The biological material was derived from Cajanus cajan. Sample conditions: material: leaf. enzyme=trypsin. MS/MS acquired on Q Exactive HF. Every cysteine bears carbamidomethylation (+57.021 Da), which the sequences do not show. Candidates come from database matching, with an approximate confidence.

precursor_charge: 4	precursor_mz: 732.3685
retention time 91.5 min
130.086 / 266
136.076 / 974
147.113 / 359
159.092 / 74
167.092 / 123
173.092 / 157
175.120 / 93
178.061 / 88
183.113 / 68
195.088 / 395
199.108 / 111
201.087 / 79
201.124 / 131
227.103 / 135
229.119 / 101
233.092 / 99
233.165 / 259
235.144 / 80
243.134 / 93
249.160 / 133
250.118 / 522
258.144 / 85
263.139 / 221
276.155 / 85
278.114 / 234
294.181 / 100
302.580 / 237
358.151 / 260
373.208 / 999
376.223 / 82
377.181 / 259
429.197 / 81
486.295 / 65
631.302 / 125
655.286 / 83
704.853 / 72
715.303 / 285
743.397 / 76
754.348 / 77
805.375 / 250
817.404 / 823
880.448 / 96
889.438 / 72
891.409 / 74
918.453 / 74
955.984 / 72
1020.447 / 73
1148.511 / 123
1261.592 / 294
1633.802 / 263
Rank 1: NYVADLEIVYIPEGSHFVHEQIPEK [0.90]
Modifications: none | Chemical formula: C135H200N32O41 | Calculated monoisotopic mass: 2925.4549 Da | Precursor mass error: -3.4 ppm | Explained intensity: 66% | Precursor neutral mass: 2925.445 Da | Order not fixed by the main ion series: N1-Y2, A4-E7, V9-I11, P12-V18, E20-Q21
Matched peaks:
373.208 y3
136.076 imm Y
817.404 y14++
250.118 a2
147.113 y1
130.086 y1-NH3
1633.802 y14
377.181 b3
805.375 b7
278.114 b2
263.139 internal YV
227.103 internal PE
201.124 internal DL-CO
199.108 internal PE-CO
229.119 internal DL
880.448 y7
243.134 internal LE
258.144 y2-H2O
276.155 y2
655.286 internal PEGSHF
376.223 internal IVY
429.197 internal ADLE
235.144 internal YV-CO
743.397 y6
918.453 b8
486.295 y4